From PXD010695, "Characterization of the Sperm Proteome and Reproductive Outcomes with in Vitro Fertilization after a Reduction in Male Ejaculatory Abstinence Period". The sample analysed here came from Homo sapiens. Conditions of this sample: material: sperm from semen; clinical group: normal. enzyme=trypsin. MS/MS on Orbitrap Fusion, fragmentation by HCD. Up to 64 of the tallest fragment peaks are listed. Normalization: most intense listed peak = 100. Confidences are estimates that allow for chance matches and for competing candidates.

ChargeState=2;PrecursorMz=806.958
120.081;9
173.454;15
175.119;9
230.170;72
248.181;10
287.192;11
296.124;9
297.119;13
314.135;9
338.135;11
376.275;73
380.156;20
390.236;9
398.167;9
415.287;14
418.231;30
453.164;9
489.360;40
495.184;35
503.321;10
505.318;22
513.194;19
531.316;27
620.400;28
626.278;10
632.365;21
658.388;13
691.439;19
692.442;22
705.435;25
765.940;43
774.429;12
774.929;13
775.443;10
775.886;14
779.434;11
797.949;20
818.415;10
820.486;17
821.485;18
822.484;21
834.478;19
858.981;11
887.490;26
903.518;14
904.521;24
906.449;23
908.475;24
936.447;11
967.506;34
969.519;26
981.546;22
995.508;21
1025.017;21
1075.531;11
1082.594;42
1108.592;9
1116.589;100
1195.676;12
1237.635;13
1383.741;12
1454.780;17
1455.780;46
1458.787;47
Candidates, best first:
#1 [TMT6plex]-GMITFESIEK[TMT6plex] (99%)
PTMs: a TMT 6/10/11-plex tag on the N-terminus and a TMT 6/10/11-plex tag on K10 | Elemental formula: C67[13C]8H123N13[15N]2O21S | Calculated mass: 1611.8948 Da | Bonds covered: 9 of 9 | From protein: Plasminogen receptor (KT) (PLGRKT, Q9HBL7) | Position in protein: 126-135 | Organism: Homo sapiens | Residues whose order the peaks leave open: none
Assignments:
120.081;9 (Imm-F)
173.454;15 (?)
175.119;9 (?)
230.170;72 (intact tag)
248.181;10 (?)
287.192;11 (b1)
296.124;9 (?)
297.119;13 (?)
314.135;9 (?)
338.135;11 (?)
376.275;73 (y1)
380.156;20 (?)
390.236;9 (a2)
398.167;9 (?)
415.287;14 (?)
418.231;30 (b2)
453.164;9 (?)
489.360;40 (?)
495.184;35 (?)
503.321;10 (a3)
505.318;22 (y2)
513.194;19 (?)
531.316;27 (b3)
620.400;28 (?)
626.278;10 (?)
632.365;21 (b4)
658.388;13 (?)
691.439;19 (?)
692.442;22 (?)
705.435;25 (y4)
765.940;43 (?)
774.429;12 (?)
774.929;13 (?)
775.443;10 (?)
775.886;14 (?)
779.434;11 (b5)
797.949;20 (precursor-H2O 2+)
818.415;10 (?)
820.486;17 (?)
821.485;18 (?)
822.484;21 (?)
834.478;19 (y5)
858.981;11 (?)
887.490;26 (?)
903.518;14 (?)
904.521;24 (?)
906.449;23 (?)
908.475;24 (b6)
936.447;11 (?)
967.506;34 (a7)
969.519;26 (?)
981.546;22 (y6)
995.508;21 (b7)
1025.017;21 (?)
1075.531;11 (?)
1082.594;42 (y7)
1108.592;9 (b8)
1116.589;100 (?)
1195.676;12 (y8)
1237.635;13 (b9)
1383.741;12 (?)
1454.780;17 (?)
1455.780;46 (?)
1458.787;47 (?)